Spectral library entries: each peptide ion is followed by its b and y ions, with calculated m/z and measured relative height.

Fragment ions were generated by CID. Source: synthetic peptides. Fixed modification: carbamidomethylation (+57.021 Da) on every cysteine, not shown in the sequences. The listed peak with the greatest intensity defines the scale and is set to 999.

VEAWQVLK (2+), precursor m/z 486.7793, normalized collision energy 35
147.113;17 (y1),
229.118;332 (b2),
244.166;2 (y4++),
260.197;31 (y2),
300.155;61 (b3),
337.205;2 (y5++),
359.265;30 (y3),
437.245;10 (y7++),
486.235;1 (b4),
487.324;1 (y4),
614.293;16 (b5),
673.403;161 (y5),
713.362;27 (b6),
744.440;999 (y6),
826.446;74 (b7),
873.483;84 (y7)

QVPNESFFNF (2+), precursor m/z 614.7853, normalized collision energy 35
228.134;78 (b2),
280.129;442 (y2),
325.187;81 (b3),
427.198;634 (y3),
439.230;215 (b4),
568.273;659 (b5),
574.266;430 (y4),
655.305;343 (b6),
661.298;367 (y5),
790.341;111 (y6),
802.373;999 (b7),
904.384;35 (y7),
949.441;576 (b8),
1001.436;81 (y8),
1063.484;610 (b9),
1100.505;13 (y9)

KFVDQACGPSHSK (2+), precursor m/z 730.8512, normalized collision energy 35
234.145;49 (y2),
276.171;54 (b2),
345.184;7 (b6++),
371.204;47 (y3),
375.239;90 (b3),
425.200;19 (b7++),
458.236;34 (y4),
486.222;20 (y9++),
490.266;650 (b4),
502.237;8 (b9++),
543.735;49 (y10++),
555.289;134 (y5),
593.269;96 (y11++),
612.310;414 (y6),
614.282;140 (b11++),
618.325;104 (b5),
657.798;455 (b12++),
666.804;999 (y12++),
689.362;190 (b6),
772.341;317 (y7),
843.378;354 (y8),
849.392;206 (b7),
906.414;75 (b8),
971.436;739 (y9),
1003.467;26 (b9),
1086.463;445 (y10),
1090.499;128 (b10),
1185.532;309 (y11),
1227.557;147 (b11),
1314.590;64 (b12),
1332.600;127 (y12)

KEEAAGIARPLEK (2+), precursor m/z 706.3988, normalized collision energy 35
258.145;29 (b2),
276.155;29 (y2),
357.219;6 (y6++),
387.187;6 (b3),
442.272;18 (y8++),
458.225;4 (b4),
486.292;14 (y4),
512.283;22 (b10++),
529.262;33 (b5),
586.283;28 (b6),
633.346;72 (b12++),
642.351;999 (y12++),
642.393;999 (y5),
699.367;27 (b7),
713.430;16 (y6),
770.404;17 (b8),
826.515;38 (y7),
883.536;71 (y8),
926.505;55 (b9),
954.573;60 (y9),
1025.610;36 (y10),
1154.653;23 (y11),
1265.685;18 (b12),
1283.695;6 (y12)

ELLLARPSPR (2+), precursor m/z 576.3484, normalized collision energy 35
175.119;89 (y1),
243.134;182 (b2),
272.172;56 (y2),
306.682;10 (y5++),
342.201;46 (y6++),
356.218;95 (b3),
359.204;15 (y3),
397.250;1 (b7++),
398.743;70 (y7++),
455.285;110 (y8++),
456.257;556 (y4),
469.302;25 (b4),
489.293;107 (b9++),
511.827;999 (y9++),
540.339;42 (b5),
612.358;23 (y5),
683.395;50 (y6),
696.440;226 (b6),
793.493;11 (b7),
796.479;43 (y7),
880.525;79 (b8),
909.563;29 (y8),
977.578;126 (b9)

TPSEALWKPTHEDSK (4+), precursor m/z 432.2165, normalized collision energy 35
147.113;10 (y1),
175.090;7 (y3++),
199.108;60 (b2),
234.145;211 (y2),
239.445;5 (y6+++),
239.611;5 (y4++),
286.140;15 (b3),
308.140;10 (y5++),
314.494;14 (y8+++),
349.172;15 (y3),
358.664;16 (y6++),
376.521;22 (y9+++),
407.190;999 (y7++),
414.216;174 (y10+++),
415.182;49 (b4),
416.884;229 (b11+++),
437.895;19 (y11+++),
457.243;15 (b8++),
459.898;29 (b12+++),
471.238;33 (y8++),
478.214;64 (y4),
486.219;81 (b5),
505.769;23 (b9++),
509.919;363 (y13+++),
527.251;84 (b14+++),
542.270;429 (y14+++),
556.293;36 (b10++),
564.278;95 (y9++),
599.304;12 (b6),
615.273;54 (y5),
620.820;55 (y10++),
624.822;11 (b11++),
656.338;116 (y11++),
689.344;3 (b12++),
716.321;28 (y6),
720.859;20 (y12++),
764.376;16 (y13++),
785.383;6 (b7),
790.373;1 (b14++),
813.374;27 (y7),
913.478;2 (b8),
941.469;4 (y8),
1010.531;1 (b9)

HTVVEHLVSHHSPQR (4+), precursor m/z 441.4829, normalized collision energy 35
152.092;4 (y2++),
175.119;68 (y1),
200.619;17 (y3++),
219.129;5 (b4++),
235.122;10 (b6+++),
239.114;99 (b2),
244.135;35 (y4++),
254.465;9 (y6+++),
272.817;1 (b7+++),
283.476;9 (y7+++),
283.650;9 (b5++),
305.840;5 (b8+++),
312.664;611 (y5++),
316.498;9 (y8+++),
334.850;18 (b9+++),
338.182;63 (b3),
352.180;655 (b6++),
354.193;92 (y9+++),
380.537;27 (b10+++),
381.194;80 (y6++),
400.230;999 (y3),
408.722;420 (b7++),
426.223;451 (b11+++),
437.251;6 (b4),
455.234;200 (b12+++),
458.256;87 (b8++),
474.244;445 (y8++),
487.262;491 (y4),
487.585;491 (b13+++),
501.772;62 (b9++),
508.939;117 (y13+++),
530.786;427 (y9++),
542.622;311 (y14+++),
566.293;242 (b5),
570.301;327 (b10++),
599.315;103 (y10++),
624.321;107 (y5),
663.837;30 (y11++),
682.347;9 (b12++),
703.352;89 (b6),
713.371;85 (y12++),
761.380;3 (y6),
794.903;3 (b14++),
813.429;2 (y14++),
816.436;11 (b7),
848.412;9 (y7),
915.505;39 (b8),
947.481;3 (y8),
1002.537;26 (b9),
1139.596;1 (b10)